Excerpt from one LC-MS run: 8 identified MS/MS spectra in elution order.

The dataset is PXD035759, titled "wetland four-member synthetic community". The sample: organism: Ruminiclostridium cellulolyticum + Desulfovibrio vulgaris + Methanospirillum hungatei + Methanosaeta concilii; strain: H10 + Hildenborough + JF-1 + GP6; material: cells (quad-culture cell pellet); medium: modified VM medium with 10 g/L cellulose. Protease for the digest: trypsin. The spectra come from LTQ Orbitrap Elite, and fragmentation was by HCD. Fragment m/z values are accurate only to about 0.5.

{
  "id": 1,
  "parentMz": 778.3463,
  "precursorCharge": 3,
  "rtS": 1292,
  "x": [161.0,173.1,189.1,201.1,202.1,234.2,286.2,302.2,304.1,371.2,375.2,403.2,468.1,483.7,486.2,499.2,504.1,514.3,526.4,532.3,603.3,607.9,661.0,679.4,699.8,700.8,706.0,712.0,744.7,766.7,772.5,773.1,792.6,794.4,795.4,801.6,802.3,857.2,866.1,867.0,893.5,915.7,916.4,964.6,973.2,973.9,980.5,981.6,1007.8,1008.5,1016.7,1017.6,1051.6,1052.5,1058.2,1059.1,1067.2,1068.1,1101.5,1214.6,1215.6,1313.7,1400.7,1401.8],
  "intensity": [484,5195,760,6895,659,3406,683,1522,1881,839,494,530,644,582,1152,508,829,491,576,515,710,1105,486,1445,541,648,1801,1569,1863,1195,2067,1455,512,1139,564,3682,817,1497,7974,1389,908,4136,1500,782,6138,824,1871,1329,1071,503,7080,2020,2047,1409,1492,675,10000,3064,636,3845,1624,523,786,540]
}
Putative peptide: AETSDVENSSVYASVDSKDDSK - almost certain, 99%
What each peak is:
* 1067.2 = y20++
* 866.1 = y16++
* 1016.7 = y19++
* 201.1 = b2
* 973.2 = y18++
* 173.1 = a2
* 915.7 = y17++
* 1214.6 = y11
* 801.6 = y15++
* 234.2 = y2
* 772.5 = precursor-H2O+++
* 1051.6 = y10
* 980.5 = y9
* 744.7 = y14++
* 1215.6 = y11 M+1
* 712.0 = b14-H2O++ or y20+++
* 302.2 = b3
* 916.4 = b9-NH3
* 1058.2 = y20-H2O++
* 679.4 = y6
* 1052.5 = y10 M+1
* 981.6 = y9 M+1
* 486.2 = b5-H2O
* 794.4 = y7
* 607.9 = y11++
* 893.5 = y8
* 371.2 = b4-H2O
* 504.1 = b5
* 1400.7 = y13
* 603.3 = b6
* 700.8 = y13++
* 1101.5 = b11-H2O
* 526.4 = y10++
* 795.4 = y7 M+1
* 1401.8 = y13 M+1
* 1313.7 = y12
* 792.6 = y15-H2O++

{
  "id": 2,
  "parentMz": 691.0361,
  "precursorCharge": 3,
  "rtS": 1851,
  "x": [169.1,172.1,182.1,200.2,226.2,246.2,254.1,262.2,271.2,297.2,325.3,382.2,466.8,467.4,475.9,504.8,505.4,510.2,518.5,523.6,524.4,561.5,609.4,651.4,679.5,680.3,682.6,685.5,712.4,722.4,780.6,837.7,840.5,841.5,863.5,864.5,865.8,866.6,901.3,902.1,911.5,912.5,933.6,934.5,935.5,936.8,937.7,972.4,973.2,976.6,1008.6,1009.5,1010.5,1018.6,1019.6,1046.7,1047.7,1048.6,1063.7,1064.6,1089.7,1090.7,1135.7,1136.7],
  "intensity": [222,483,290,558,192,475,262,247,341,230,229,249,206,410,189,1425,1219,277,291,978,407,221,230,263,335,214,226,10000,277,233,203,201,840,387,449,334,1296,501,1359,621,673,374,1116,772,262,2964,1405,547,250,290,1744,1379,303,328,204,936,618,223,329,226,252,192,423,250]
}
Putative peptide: QAAAGLRPANLPAGATTTFDK - almost certain, 99%
What each peak is:
* 685.5 = precursor-H2O+++
* 936.8 = y19++
* 1008.6 = y10
* 504.8 = y10++
* 1009.5 = y10 M+1
* 901.3 = y18++
* 865.8 = y17++
* 933.6 = b10-NH3
* 523.6 = b11-H2O++
* 1046.7 = b11-NH3
* 840.5 = y8
* 934.5 = b10-NH3 M+1
* 911.5 = y9
* 1047.7 = b11-NH3 M+1
* 200.2 = b2
* 172.1 = a2
* 841.5 = y8 M+1
* 912.5 = y9 M+1
* 271.2 = b3
* 1063.7 = b11
* 182.1 = b2-H2O
* 712.4 = y6
* 510.2 = y4
* 651.4 = b7-NH3
* 254.1 = b3-NH3
* 382.2 = b5-NH3
* 262.2 = y2
* 325.3 = b4-NH3
* 1064.6 = b11 M+1
* 561.5 = y11++
* 780.6 = y15++

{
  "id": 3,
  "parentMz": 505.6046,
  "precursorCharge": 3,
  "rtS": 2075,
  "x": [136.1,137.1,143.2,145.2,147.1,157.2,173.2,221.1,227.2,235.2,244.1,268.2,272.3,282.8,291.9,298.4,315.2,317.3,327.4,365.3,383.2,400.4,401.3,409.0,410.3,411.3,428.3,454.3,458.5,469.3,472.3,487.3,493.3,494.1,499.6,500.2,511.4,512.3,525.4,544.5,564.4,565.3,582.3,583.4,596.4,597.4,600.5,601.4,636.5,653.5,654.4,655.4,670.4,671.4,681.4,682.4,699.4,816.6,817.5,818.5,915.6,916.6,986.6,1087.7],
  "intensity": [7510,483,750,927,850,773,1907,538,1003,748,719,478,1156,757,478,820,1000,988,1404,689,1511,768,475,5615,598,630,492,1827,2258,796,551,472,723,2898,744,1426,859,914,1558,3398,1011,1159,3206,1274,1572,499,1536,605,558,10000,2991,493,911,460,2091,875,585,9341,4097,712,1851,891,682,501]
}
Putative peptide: QDAITAVYGAAHGIK - almost certain, 99%
What each peak is:
* 653.5 = y7
* 816.6 = y8
* 136.1 = imm. Y
* 409.0 = y8++
* 817.5 = y8 M+1
* 544.5 = y11++
* 582.3 = b6-H2O
* 654.4 = y7 M+1
* 494.1 = y10++
* 458.5 = y9++
* 681.4 = b7-H2O
* 915.6 = y9
* 454.3 = y4
* 596.4 = y6
* 525.4 = y5
* 327.4 = y7++
* 227.2 = b2-NH3
* 315.2 = b3
* 317.3 = y3
* 512.3 = b5-NH3
* 916.6 = y9 M+1
* 682.4 = b7-H2O M+1
* 511.4 = b5-H2O
* 147.1 = y1
* 244.1 = b2
* 986.6 = y10
* 411.3 = b4-NH3
* 410.3 = b4-H2O
* 699.4 = b7
* 1087.7 = y11
* 597.4 = y6 M+1
* 428.3 = b4

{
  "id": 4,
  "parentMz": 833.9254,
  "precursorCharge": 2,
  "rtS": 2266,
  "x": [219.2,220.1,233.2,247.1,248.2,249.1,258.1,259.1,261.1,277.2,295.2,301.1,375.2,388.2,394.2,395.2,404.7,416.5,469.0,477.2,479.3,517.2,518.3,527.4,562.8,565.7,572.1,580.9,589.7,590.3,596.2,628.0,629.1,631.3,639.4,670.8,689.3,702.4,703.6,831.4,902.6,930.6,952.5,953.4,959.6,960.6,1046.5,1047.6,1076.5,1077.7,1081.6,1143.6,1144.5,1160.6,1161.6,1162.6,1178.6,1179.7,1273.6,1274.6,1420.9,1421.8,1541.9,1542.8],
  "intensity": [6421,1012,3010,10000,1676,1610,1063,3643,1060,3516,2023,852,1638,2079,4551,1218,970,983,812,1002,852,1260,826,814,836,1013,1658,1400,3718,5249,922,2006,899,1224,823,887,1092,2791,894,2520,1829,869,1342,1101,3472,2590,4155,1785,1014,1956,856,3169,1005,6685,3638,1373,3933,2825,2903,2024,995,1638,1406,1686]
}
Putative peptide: VFFINSGAEANEGAIK - almost certain, 99%
What each peak is:
* 247.1 = b2
* 1160.6 = y12
* 219.2 = a2
* 394.2 = b3
* 1046.5 = y11
* 1161.6 = y12 M+1
* 959.6 = y10
* 1273.6 = y13
* 702.4 = y7
* 960.6 = y10 M+1
* 831.4 = y8
* 388.2 = y4
* 1274.6 = y13 M+1
* 902.6 = y9
* 1047.6 = y11 M+1
* 580.9 = y12++
* 517.2 = y5
* 631.3 = y6
* 395.2 = b3 M+1
* 416.5 = y8++
* 479.3 = a4

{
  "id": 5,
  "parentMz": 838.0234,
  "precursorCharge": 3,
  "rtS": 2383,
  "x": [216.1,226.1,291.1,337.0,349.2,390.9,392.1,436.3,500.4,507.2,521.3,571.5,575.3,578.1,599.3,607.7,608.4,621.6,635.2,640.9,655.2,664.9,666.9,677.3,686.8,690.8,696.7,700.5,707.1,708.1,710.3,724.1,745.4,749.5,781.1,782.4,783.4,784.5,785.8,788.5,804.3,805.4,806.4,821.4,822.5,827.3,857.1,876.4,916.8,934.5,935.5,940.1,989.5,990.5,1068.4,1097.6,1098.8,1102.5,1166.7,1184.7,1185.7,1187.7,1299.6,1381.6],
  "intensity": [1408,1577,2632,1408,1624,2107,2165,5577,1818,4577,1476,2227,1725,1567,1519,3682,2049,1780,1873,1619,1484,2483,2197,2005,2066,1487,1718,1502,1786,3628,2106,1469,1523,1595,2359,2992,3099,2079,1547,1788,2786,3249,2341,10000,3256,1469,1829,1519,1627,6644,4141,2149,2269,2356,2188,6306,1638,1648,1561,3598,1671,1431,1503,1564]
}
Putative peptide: NEM[Oxidation]DEFNGNM[Oxidation]NSYLNSLASTTK - almost certain, 99%
What each peak is:
* 821.4 = y8
* 934.5 = y9
* 1097.6 = y10
* 436.3 = y4
* 507.2 = y5
* 935.5 = y9 M+1
* 607.7 = b10++
* 708.1 = b12++
* 1184.7 = y11
* 822.5 = y8 M+1
* 782.4 = b6
* 664.9 = b11++
* 635.2 = b5
* 1185.7 = y11 M+1
* 1098.8 = y10 M+1
* 349.2 = y3
* 640.9 = y12-H2O++
* 226.1 = b2-H2O
* 1166.7 = y11-H2O
* 216.1 = a2

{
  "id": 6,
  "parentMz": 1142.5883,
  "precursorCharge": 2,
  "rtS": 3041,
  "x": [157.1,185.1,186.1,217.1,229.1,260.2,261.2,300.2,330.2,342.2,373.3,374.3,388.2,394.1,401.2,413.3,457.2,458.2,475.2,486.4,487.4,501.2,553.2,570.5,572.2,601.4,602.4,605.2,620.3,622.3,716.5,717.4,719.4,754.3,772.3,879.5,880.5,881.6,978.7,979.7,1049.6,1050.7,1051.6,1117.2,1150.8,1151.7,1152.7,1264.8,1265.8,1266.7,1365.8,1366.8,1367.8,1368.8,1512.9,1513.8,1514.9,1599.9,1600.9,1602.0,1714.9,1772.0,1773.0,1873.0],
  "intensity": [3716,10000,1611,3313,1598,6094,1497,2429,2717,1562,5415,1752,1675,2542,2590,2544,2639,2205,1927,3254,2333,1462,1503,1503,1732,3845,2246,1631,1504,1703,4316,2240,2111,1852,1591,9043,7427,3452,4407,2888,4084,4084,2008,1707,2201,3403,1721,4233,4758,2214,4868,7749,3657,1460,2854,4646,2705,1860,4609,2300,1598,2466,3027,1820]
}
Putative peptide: IALDTGNSFTNTAVYDDIIIK - almost certain, 99%
What each peak is:
* 185.1 = b2
* 879.5 = y7
* 260.2 = y2
* 373.3 = y3
* 1365.8 = y12
* 978.7 = y8
* 716.5 = y6
* 1264.8 = y11
* 1049.6 = y9
* 1050.7 = y19++
* 601.4 = y5
* 157.1 = a2
* 486.4 = y4
* 979.7 = y8 M+1
* 1512.9 = y13
* 413.3 = b4
* 717.4 = y6 M+1
* 1150.8 = y10
* 1599.9 = y14
* 754.3 = b8-H2O
* 374.3 = y3 M+1
* 772.3 = b8
* 553.2 = b6-H2O

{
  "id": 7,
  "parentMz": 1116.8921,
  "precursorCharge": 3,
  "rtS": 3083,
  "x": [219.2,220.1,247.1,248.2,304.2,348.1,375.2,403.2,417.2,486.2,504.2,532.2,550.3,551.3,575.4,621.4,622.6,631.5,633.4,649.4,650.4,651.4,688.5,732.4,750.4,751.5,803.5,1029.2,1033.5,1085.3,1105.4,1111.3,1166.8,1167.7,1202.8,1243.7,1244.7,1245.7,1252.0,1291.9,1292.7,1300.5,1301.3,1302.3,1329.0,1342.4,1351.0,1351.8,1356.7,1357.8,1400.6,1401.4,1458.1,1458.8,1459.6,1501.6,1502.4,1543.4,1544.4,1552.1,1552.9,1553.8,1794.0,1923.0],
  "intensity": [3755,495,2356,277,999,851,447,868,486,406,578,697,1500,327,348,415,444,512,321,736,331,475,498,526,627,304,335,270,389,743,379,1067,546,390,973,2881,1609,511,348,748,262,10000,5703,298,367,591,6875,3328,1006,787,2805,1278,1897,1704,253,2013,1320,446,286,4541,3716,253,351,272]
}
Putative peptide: FVTSDVTPVAYFVEGHNEIPLTEDLNQVSK - almost certain, 99%
What each peak is:
* 1300.5 = y23++
* 1351.0 = y24++
* 1552.1 = y28++
* 219.2 = a2
* 1243.7 = y11
* 1400.6 = y25++
* 247.1 = b2
* 1501.6 = y27++
* 1458.1 = y26++
* 1244.7 = y11 M+1
* 550.3 = b5
* 1111.3 = precursor-H2O+++
* 1356.7 = y12
* 348.1 = b3
* 1357.8 = y12 M+1
* 1085.3 = y19++
* 649.4 = b6
* 532.2 = b5-H2O
* 750.4 = b7
* 1166.8 = y20++
* 732.4 = b7-H2O
* 688.5 = y6
* 417.2 = b4-H2O
* 622.6 = y11++
* 621.4 = a6
* 1033.5 = y9
* 1794.0 = y16
* 575.4 = y5
* 803.5 = y7
* 650.4 = b6 M+1
* 551.3 = b5 M+1
* 751.5 = b7 M+1
* 1923.0 = y17

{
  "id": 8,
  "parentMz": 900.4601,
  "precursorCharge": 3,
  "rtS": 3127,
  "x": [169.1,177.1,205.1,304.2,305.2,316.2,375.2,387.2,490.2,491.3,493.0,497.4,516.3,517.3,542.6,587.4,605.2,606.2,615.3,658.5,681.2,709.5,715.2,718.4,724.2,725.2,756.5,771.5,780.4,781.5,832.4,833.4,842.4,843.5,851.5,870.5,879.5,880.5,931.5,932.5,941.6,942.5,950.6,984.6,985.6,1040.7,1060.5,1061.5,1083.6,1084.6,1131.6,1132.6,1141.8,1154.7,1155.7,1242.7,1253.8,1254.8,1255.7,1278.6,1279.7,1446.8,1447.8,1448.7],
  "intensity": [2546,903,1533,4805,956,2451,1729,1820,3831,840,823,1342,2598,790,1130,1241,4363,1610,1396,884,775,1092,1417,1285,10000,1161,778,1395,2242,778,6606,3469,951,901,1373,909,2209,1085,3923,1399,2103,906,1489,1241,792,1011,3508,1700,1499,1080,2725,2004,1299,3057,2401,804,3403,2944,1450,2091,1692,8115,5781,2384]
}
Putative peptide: GFVAPNGIDLVAVPAFAEVNIDGEER - almost certain, 99%
What each peak is:
* 724.2 = y13++
* 1446.8 = y13
* 832.4 = y7
* 1447.8 = y13 M+1
* 304.2 = y2 or b3
* 605.2 = y5
* 931.5 = y8
* 490.2 = y4
* 1060.5 = y9
* 833.4 = y7 M+1
* 1253.8 = b13
* 1154.7 = b12
* 1254.8 = b13 M+1
* 1131.6 = y10
* 1155.7 = b12 M+1
* 1278.6 = y11
* 1132.6 = y10 M+1
* 375.2 = b4
* 1061.5 = y9 M+1
* 1279.7 = y11 M+1
* 606.2 = y5 M+1
* 205.1 = b2
* 1083.6 = b11
* 932.5 = y8 M+1
* 718.4 = y6
* 984.6 = b10
* 1084.6 = b11 M+1
* 177.1 = a2
* 491.3 = y4 M+1
* 493.0 = b10++
* 985.6 = b10 M+1
* 756.5 = b8